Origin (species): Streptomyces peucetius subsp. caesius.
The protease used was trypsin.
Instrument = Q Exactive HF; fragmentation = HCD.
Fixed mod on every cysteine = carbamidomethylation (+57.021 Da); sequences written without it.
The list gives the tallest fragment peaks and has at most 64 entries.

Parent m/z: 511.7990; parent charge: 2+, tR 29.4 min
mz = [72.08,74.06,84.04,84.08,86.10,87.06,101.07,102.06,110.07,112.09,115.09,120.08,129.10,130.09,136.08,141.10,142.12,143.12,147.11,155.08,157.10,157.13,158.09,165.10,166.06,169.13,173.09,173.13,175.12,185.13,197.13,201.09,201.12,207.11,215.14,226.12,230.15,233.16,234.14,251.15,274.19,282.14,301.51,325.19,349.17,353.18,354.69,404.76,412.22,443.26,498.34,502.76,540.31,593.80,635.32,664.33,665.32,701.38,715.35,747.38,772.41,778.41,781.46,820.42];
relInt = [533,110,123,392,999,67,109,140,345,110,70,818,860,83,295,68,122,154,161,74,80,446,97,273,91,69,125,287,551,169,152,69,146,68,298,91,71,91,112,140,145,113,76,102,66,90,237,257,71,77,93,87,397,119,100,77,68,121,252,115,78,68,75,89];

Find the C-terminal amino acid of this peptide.
It is lysine (K).

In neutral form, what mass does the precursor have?
1021.583 Da, which is the difference m/z − 1.00728 multiplied by 2.

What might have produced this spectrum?
AIFLTKDSK, fairly high

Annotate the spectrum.
y1 = 147.11, y2 = 234.14, y3 = 349.17, b2 = 185.13, y1-H2O = 129.10, y1-NH3 = 130.09, b7-NH3 = 772.41, a2 = 157.13, imm. T = 74.06, imm. K-NH3 = 84.08, imm. L/I = 86.10, imm. F = 120.08

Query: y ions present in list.
y1, y2 and y3.

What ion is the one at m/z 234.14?
The ion y2 gives the peak at m/z 234.14; it corresponds to the last 2 residues (SK), charge 1+.